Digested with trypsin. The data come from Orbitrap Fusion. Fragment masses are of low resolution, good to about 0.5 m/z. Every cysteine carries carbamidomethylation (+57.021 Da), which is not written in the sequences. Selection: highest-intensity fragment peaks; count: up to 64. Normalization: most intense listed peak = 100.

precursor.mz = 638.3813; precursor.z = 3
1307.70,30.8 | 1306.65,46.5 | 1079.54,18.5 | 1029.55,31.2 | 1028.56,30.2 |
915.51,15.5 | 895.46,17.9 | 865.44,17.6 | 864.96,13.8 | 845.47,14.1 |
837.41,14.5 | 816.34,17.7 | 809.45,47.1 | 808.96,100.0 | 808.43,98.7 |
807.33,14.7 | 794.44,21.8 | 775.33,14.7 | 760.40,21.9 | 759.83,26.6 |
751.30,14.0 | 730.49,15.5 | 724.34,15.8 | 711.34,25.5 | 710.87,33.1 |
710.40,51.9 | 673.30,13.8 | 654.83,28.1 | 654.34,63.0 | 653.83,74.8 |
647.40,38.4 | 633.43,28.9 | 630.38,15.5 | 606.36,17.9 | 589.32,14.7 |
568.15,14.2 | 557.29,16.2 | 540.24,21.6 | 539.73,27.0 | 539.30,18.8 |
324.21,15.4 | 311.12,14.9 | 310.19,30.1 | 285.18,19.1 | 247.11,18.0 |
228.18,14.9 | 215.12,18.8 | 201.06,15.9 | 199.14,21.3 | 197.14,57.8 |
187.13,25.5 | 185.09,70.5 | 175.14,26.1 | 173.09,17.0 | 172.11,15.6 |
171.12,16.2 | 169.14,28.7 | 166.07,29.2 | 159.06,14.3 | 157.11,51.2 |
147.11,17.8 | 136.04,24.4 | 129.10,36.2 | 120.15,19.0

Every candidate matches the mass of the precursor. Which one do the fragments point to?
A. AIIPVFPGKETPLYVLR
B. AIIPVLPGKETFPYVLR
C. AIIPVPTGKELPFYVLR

B. Matched b and y fragment ions: 7 for A, 13 for B and 7 for C.

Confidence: confident, 99%
Ions assigned:
| m/z | ion |
|---|---|
| 120.15 | imm F |
| 136.04 | imm Y |
| 157.11 | a2 or y1-H2O |
| 175.14 | y1 |
| 185.09 | b2 |
| 324.21 | y5++ |
| 589.32 | b6-H2O |
| 630.38 | y5-NH3 |
| 647.40 | y5 |
| 653.83 | y11++ |
| 710.40 | y12++ |
| 759.83 | y13++ |
| 794.44 | y6 |
| 808.96 | y14++ |
| 865.44 | y15++ |
| 895.46 | y7 |
| 1306.65 | y11 |
| 1307.70 | y11 13C |